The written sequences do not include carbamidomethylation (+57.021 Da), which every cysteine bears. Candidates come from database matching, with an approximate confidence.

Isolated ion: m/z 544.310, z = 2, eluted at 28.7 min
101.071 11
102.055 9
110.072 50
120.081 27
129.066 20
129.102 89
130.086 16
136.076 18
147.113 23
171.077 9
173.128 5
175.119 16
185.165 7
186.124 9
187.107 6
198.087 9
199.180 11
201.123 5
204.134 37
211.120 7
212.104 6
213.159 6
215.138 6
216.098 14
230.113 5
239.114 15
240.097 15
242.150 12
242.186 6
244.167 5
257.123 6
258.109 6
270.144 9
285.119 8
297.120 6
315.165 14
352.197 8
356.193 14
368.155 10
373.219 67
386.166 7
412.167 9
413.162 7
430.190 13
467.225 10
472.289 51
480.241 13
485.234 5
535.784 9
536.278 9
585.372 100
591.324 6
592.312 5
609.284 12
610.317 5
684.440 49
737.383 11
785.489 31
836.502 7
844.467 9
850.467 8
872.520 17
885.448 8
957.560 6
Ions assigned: 175.119 is y1; 373.219 is y3; 472.289 is y4; 585.372 is y5; 684.440 is y6; 785.489 is y7; 872.520 is y8; 129.066 is b2; 216.098 is b3; 356.193 is y3-NH3; 198.087 is b3-H2O; 285.119 is b4-H2O; 386.166 is b5-H2O; 485.234 is b6-H2O; 101.071 is a2; 173.128 is internal TV-CO; 185.165 is internal VL-CO; 201.123 is internal TV; 213.159 is internal VL
Peptide matches:
1. AGSSTVLVPTR - very high, 99%
Formula: C46H82N14O16
Calculated mass: 1086.6033 Da
Intensity explained: 43%
Bond coverage: 8 of 10
Measured neutral mass: 1086.605 Da

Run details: Origin (species): Homo sapiens. The sample: material: ejaculated spermatozoa. Enzyme used for proteolysis: trypsin. Fragmentation technique: HCD.